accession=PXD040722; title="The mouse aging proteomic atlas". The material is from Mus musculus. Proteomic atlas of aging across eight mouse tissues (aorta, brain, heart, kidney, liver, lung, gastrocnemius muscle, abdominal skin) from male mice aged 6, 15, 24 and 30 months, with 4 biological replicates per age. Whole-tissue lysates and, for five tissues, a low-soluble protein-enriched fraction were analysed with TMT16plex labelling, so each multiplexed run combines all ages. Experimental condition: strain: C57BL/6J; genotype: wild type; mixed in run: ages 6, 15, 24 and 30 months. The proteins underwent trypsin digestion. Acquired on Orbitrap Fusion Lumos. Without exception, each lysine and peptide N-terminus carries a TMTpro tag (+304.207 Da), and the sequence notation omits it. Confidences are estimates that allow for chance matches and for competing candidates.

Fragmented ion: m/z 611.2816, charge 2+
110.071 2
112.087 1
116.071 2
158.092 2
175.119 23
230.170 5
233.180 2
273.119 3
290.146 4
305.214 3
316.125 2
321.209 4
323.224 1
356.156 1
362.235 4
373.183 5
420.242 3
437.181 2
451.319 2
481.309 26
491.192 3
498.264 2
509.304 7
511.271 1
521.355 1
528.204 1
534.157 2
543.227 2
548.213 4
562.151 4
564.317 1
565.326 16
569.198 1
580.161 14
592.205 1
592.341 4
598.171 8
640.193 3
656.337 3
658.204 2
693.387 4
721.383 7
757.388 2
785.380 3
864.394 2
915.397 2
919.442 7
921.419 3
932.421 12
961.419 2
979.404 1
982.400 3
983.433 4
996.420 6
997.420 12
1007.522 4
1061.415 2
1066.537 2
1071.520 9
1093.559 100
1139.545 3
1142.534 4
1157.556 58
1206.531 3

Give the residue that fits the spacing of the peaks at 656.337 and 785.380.
The spacing of 129.043 matches glutamate (E), whose residue mass is 129.043.

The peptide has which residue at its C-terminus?
The residue is arginine (R).

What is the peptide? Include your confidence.
GFM(ox)EM(ox)DR [0.99]

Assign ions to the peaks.
* 481.309 = a(2)
* 175.119 = y(1)
* 932.421 = b(5)
* 721.383 = b(4)-CH4SO
* 509.304 = b(2)
* 373.183 = y(3)-CH4SO
* 362.235 = b(1)
* 548.213 = y(4)-H2O
* 592.341 = b(3)-CH4SO
* 290.146 = y(2)
* 273.119 = y(2)-NH3
* 305.214 = intact tag
* 785.380 = b(4)
* 656.337 = b(3)
* 158.092 = y(1)-NH3
* 757.388 = a(4)
* 437.181 = y(3)
* 112.087 = imm R-NH3

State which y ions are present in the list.
y1, y2 and y3.

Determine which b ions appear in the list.
b1, b2, b3, b4 and b5.